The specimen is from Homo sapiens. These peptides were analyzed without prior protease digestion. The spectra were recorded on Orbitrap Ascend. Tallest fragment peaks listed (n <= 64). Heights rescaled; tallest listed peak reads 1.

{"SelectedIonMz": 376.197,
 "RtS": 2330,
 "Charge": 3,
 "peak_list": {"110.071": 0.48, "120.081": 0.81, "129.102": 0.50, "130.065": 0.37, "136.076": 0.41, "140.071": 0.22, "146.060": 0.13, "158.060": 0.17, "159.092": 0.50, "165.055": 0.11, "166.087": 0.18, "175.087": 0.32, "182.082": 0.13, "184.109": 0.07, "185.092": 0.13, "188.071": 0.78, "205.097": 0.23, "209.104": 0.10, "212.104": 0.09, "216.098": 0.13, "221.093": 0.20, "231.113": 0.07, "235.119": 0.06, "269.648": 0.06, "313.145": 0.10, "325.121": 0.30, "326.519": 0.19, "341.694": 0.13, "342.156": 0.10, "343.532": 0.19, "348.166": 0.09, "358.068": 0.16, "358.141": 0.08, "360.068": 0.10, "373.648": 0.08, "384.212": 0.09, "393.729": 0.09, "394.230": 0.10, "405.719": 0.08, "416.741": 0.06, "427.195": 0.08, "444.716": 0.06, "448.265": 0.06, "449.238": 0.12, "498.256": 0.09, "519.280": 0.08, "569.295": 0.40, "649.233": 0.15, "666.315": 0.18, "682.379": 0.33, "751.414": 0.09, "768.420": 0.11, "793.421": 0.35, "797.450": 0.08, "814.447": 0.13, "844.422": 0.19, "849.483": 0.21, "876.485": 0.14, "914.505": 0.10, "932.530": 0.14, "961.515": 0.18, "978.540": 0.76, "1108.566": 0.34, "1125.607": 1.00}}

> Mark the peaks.
205.097 is y1 +W, 342.156 is y2 +H, 498.256 is y3 +R, 569.295 is y4 +A, 682.379 is y5 +L, 341.694 is y5²⁺, 405.719 is y6²⁺ +Q, 449.238 is y7²⁺ +S, 212.104 is b2-H2O, 427.195 is b4-H2O, 384.212 is b7-H2O²⁺, 110.071 is immonium H, 159.092 is immonium W

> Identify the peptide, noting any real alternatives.
QTSQLARHW (99%)

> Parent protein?
Zinc finger protein 160 (ZNF160, Q9HCG1), residues 576 to 584 (other genes whose proteins hold it: 1).

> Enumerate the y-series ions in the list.
y1, y2, y3, y4, y5, y6 and y7.

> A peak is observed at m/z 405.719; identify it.
Identity of m/z 405.719: y6²⁺ - the last 6 residues (QLARHW), charge 2+.